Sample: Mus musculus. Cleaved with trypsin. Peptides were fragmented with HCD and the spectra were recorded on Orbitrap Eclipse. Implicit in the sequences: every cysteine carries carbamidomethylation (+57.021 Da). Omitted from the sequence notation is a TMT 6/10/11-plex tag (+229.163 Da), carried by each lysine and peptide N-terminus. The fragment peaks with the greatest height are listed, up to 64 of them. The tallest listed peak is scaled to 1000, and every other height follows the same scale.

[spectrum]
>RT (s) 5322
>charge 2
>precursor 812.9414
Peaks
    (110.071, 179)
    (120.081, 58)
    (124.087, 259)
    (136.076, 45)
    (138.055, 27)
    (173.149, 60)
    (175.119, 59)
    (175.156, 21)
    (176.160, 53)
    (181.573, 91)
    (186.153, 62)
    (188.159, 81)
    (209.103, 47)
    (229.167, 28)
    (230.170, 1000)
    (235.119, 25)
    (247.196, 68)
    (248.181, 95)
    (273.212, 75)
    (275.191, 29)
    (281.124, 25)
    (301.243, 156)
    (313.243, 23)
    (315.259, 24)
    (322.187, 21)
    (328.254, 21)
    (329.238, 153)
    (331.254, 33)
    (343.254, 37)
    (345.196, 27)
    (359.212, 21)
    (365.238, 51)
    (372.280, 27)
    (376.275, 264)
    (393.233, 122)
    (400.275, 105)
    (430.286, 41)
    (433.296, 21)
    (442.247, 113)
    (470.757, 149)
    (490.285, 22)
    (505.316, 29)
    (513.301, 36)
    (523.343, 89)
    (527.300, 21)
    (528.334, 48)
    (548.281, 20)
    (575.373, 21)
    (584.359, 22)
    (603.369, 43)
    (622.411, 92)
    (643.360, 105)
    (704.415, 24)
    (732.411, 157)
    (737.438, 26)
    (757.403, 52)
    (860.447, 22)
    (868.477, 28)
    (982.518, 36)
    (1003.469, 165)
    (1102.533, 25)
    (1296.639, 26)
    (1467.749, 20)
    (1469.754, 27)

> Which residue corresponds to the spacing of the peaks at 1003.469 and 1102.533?
The residue mass of valine (V) is 99.068, which matches the gap of 99.064.

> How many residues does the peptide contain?
A total of 10 residues.

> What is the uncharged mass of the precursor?
1623.868 Da, calculated as (m/z − 1.00728) × 2.

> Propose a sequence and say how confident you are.
VAQDNMDVFK, 99%

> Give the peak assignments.
230.170: cleaved tag; 376.275: y1; 1003.469: b7; 301.243: a1; 329.238: b1; 400.275: b2; 643.360: b4; 622.411: y3; 523.343: y2; 120.081: immonium F; 757.403: b5; 528.334: b3; 982.518: y6; 868.477: y5; 372.280: a2; 1296.639: y9; 737.438: y4; 1102.533: b8

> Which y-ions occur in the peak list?
y1, y2, y3, y4, y5, y6 and y9.

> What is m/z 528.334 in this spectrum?
m/z 528.334 is labelled b3, which refers to the first 3 residues (VAQ), charge 1+.